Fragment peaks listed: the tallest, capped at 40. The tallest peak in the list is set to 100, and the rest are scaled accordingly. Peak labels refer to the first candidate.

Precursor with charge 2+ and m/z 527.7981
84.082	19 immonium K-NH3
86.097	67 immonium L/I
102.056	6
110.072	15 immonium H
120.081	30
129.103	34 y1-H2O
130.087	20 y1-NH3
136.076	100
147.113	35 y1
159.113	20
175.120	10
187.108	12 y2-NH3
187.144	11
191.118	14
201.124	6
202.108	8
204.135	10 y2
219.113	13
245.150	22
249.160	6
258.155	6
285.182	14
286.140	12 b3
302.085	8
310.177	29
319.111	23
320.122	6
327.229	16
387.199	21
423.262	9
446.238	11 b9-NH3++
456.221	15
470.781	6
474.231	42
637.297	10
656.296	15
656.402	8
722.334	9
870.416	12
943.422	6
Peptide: N[Deamidated]GIIHTTLGK
P(correct): 35%
Runners-up: anything else (65%)

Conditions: Proteolysis was carried out with trypsin. How were the spectra acquired? On Q Exactive HF-X, using HCD.